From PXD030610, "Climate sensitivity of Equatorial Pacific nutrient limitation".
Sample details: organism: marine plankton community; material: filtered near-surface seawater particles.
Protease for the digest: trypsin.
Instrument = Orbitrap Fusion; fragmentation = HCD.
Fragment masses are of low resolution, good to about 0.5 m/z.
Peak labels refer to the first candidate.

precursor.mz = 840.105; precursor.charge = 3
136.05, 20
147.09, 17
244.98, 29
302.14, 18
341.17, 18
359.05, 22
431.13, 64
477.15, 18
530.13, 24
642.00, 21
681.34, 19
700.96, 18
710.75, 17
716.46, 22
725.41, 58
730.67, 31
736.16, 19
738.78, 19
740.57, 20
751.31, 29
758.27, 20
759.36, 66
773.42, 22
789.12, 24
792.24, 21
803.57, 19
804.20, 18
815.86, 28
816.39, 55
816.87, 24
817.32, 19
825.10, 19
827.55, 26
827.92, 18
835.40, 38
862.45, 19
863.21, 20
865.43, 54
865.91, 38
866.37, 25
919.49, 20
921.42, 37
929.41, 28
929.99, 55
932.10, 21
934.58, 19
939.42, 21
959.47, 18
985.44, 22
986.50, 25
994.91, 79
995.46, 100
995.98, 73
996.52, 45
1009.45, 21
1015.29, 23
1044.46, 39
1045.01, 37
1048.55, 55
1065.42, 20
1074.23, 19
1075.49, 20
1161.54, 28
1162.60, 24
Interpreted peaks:
302.14	b3
431.13	b4
530.13	b5
725.41	y6
736.16	b13++
759.36	y13++
789.12	b7
815.86	y14++
862.45	y7
865.43	y15++
919.49	y8
929.99	y16++
995.46	y17++
1044.46	y18++
1048.55	y9
1161.54	y10
1162.60	y10 13C
Best match: ADDEVMQVLQEVIEGHPILLNR
Est. probability: 99%
Modifications: none
Explained intensity: 36%
Precursor neutral mass: 2517.293 Da
Order not shown by the fragments: A1-D3, Q10-V12, P17-R22